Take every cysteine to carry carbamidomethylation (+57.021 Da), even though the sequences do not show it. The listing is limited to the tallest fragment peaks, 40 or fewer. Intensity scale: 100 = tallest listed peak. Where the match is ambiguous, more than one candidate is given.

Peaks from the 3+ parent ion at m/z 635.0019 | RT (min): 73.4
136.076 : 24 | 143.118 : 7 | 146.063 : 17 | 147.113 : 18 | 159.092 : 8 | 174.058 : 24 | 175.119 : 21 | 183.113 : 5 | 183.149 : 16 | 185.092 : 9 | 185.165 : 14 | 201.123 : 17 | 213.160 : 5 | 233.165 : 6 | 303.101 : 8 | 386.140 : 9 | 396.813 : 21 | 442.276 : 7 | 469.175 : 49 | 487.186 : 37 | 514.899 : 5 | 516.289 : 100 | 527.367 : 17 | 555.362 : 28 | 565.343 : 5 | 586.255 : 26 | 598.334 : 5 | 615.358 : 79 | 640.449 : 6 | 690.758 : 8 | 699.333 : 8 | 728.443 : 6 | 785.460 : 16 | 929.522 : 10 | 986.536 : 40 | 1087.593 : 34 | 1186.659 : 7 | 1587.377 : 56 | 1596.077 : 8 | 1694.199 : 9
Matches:
  [Acetyl]-METTVLVTGGSGLVGNGIR (confidence 99%)
Chemical formula: C80H139N23O28S
Share of listed intensity explained: 61%
Order not shown by the fragments: T3-L6, G10-S11, G15-I18
Peak labels: 516.289 y5; 615.358 y6; 986.536 y11; 487.186 b4-H2O; 1087.593 y12; 586.255 b5-H2O; 174.058 b1; 175.119 y1; 201.123 int TV; 146.063 a1; 785.460 y8; 185.165 int VL-CO; 929.522 y10; 386.140 b3-H2O; 303.101 b2; 699.333 b6-H2O; 1186.659 y13; 728.443 y7; 213.160 int VL; 598.334 y6-NH3; 183.113 int TV-H2O

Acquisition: Species of origin: Schistosoma mansoni. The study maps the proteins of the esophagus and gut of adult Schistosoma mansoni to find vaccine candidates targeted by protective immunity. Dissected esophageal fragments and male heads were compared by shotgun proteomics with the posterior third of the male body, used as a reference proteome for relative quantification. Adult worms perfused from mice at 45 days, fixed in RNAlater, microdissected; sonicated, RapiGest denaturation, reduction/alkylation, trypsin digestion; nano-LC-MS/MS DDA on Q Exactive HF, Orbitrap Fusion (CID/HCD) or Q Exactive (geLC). The sample: material: esophageal fragment; time: adult, 45 days after mouse infection. The peptides come from proteins digested with trypsin.